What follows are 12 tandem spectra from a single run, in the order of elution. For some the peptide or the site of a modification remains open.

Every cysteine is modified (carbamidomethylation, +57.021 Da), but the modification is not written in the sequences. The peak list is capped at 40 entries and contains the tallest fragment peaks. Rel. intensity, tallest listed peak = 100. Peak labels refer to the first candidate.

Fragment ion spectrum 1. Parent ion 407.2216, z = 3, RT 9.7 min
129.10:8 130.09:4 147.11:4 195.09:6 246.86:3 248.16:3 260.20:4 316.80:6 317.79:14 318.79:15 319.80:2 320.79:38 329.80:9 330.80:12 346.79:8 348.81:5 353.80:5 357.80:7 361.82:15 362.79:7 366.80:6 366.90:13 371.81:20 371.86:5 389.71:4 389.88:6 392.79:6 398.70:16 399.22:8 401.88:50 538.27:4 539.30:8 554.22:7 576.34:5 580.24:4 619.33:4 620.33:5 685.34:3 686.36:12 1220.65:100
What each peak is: 147.11 [y1 +K]; 248.16 [y2 +T]; 576.34 [y5 +SQL]; 129.10 [b2^2 +KK]; 130.09 [y1-17]
Matches: {"KKEEESQLTK": 0.65}

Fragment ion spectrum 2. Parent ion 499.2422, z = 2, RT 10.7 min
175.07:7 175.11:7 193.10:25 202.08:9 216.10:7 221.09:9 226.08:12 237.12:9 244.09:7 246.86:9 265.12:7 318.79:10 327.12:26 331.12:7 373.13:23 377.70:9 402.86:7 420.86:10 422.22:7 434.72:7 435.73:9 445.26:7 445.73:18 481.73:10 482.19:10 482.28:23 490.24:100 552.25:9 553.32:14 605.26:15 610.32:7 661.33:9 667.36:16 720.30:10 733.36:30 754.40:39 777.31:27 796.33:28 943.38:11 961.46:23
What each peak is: 482.28 [y4]; 553.32 [y5 +A]; 667.36 [y7 +GG]; 754.40 [y8 +S]; 377.70 [y8^2]; 434.72 [y9^2 +N]; 244.09 [b2 +EN]; 331.12 [b3 +S]; 226.08 [b2-18]; 216.10 [a2]; 490.24 [prec-18^2]; 202.08 [internal SGG]
Matches: {"ENSGGAGLHR": 0.85}
Modifications: none | Formula: C39H64N16O15 | Mass error: -3.9 ppm

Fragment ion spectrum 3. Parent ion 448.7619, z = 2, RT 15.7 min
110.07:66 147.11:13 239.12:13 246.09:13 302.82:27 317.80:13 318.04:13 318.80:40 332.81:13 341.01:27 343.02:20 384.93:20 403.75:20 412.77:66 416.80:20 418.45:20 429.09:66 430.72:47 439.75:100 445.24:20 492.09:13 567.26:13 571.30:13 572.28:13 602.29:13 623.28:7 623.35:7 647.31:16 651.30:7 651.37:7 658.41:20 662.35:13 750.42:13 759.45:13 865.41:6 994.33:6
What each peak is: 147.11 [y1 +K]; 658.41 [y6]; 759.45 [y7 +T]; 239.12 [b2 +HT]; 750.42 [b7]; 439.75 [prec-18^2]; 110.07 [H immonium]
Matches: {"HTAEVIVK": 0.25}

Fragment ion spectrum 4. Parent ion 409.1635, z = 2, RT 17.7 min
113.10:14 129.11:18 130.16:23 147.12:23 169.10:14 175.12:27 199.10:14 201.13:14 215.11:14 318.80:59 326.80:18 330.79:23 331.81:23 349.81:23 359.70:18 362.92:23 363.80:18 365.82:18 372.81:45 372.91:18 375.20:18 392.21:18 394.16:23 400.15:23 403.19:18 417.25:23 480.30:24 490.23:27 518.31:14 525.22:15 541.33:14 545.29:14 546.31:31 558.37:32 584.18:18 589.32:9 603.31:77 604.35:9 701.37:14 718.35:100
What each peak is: -
Matches: none found

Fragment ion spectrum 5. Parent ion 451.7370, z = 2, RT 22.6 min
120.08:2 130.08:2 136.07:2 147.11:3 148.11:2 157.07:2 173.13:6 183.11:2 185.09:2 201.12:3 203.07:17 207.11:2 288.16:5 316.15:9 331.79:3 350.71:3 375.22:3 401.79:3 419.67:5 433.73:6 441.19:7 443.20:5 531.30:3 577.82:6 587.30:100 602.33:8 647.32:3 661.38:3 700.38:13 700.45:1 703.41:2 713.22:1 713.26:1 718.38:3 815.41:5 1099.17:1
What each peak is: 147.11 [y1 +K]; 375.22 [y3 +DL]; 718.38 [y6 +SQQ]; 815.41 [y7 +P]; 185.09 [b2 +SP]
Matches: {"SPSQQDLK": 0.30}

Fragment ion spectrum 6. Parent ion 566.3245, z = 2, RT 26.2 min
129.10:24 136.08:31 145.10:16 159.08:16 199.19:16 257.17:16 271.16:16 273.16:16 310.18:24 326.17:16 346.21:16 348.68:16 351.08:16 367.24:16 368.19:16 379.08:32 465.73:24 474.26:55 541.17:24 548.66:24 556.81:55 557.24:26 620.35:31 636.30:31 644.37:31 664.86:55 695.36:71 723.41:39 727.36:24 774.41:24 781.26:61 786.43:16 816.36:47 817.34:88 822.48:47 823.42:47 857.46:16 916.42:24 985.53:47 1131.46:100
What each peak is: -
Matches: not identified

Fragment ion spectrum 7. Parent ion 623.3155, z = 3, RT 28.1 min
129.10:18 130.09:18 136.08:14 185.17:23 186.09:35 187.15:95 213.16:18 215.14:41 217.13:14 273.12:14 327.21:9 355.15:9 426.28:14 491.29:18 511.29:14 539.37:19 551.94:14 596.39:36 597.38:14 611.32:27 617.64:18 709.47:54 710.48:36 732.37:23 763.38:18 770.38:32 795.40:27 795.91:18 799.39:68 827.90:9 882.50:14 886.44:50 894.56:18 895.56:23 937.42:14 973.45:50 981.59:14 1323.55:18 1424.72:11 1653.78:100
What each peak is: -
Matches: unassigned

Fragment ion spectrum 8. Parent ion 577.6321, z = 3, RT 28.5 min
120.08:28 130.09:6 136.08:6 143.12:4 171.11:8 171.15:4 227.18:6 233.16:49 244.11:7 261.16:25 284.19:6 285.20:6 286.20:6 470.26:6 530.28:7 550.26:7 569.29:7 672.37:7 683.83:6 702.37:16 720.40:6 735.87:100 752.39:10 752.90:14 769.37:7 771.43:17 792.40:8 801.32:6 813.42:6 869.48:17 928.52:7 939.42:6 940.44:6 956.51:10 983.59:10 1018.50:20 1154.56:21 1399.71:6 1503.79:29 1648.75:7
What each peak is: 702.37 [y6]; 1018.50 [y9 +STQ]; 1399.71 [y12 +MIH]; 735.87 [y13^2 +A]; 792.40 [y14^2 +I]; 261.16 [b2 +FI]; 130.09 [y1-17]; 569.29 [y10-18^2]; 233.16 [a2]; 120.08 [F immonium]
Matches: {"FIAMIHSTQPELESK": 0.80}

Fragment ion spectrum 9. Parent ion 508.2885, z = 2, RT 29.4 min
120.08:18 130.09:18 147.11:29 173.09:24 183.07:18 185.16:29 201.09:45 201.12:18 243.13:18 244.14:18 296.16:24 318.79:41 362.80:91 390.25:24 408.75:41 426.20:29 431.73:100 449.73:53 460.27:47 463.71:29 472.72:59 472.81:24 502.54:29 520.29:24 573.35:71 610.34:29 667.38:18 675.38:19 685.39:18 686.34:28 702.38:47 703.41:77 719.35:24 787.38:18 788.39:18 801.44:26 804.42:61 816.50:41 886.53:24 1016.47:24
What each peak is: 147.11 [y1 +K]; 460.27 [y4 +ALE]; 573.35 [y5 +I]; 886.53 [y8 +ALE]; 201.09 [b2 +EA]; 130.09 [y1-17]; 685.39 [y6-17]; 183.07 [b2-18]; 296.16 [b3-18]; 173.09 [a2]
Matches: {"EALEIALEK": 0.80}

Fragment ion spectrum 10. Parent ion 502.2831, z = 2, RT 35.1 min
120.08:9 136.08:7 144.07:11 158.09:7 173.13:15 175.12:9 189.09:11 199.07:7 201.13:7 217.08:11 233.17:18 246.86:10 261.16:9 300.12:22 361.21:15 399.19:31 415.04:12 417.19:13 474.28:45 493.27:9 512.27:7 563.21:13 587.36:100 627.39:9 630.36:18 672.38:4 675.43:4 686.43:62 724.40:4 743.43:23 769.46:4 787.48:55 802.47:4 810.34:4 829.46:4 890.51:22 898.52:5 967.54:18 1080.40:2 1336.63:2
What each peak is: -
Matches: no confident match

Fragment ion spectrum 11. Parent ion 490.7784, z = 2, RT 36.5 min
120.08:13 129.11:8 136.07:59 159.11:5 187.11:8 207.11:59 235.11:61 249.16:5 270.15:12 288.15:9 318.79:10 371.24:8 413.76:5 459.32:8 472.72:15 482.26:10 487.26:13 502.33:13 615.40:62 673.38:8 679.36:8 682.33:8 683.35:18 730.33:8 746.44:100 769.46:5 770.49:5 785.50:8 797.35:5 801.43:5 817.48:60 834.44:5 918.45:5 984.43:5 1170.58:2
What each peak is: 502.33 [y4]; 615.40 [y5 +I]; 746.44 [y6 +M]; 817.48 [y7 +A]; 235.11 [b2 +YA]; 834.44 [b7]; 207.11 [a2]; 482.26 [prec-17^2]; 136.07 [Y immonium]
Matches: {"YAMIELLK": 0.85}
Modifications: none | Formula: C46H77N9O12S | Mass error: +1.0 ppm

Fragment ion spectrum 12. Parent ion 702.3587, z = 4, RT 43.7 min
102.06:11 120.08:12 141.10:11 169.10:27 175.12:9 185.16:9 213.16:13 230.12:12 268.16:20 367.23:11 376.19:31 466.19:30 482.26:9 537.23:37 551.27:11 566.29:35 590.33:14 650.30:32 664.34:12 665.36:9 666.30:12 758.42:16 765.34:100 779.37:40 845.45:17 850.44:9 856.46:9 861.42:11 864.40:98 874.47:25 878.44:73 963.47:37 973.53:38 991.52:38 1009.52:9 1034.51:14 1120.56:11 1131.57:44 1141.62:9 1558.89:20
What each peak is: -
Matches: none found

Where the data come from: Sample origin: Actinidia chinensis. EVs pelleted by ultracentrifugation (100000 g) from germination medium, lysed in RIPA, S-trap trypsin digestion, RP-HPLC (C18 microflow) on TripleTOF 6600+, data-dependent acquisition (Top 30). Sample details: material: extracellular vesicles from pollen; treatment: germinated pollen; medium: germination medium (10% sucrose, boric acid, calcium nitrate). Digest: trypsin. For these measurements the instrument was TripleTOF 6600.